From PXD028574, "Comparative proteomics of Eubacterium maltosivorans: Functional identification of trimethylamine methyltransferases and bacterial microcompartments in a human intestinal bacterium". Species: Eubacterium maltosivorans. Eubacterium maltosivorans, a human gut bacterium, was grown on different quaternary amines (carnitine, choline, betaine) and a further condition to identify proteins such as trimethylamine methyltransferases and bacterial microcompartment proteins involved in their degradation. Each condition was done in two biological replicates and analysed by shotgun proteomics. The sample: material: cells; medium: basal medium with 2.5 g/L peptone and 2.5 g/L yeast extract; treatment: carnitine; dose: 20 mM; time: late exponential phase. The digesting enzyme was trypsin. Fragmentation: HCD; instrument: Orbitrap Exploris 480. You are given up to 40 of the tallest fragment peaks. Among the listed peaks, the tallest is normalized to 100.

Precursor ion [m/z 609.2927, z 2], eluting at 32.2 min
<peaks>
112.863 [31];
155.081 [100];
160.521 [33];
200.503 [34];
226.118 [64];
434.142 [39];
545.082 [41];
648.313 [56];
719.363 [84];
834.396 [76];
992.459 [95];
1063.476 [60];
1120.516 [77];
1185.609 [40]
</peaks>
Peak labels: y7+ at 719.363; y8+ at 834.396; y10+ at 992.459; y12+ at 1120.516; b2+ at 155.081; b3+ at 226.118
Best candidate: PGAGTDASGQQTK
Certainty: good
Could also be: n/a
Molecular formula: C48H80N16O21
Error: +2.0 ppm
Explained intensity: 60%
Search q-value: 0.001
Species: Eubacterium maltosivorans
Observed mass: 1216.571 Da
Order not fixed by the main ion series: G4-T5, A7-K13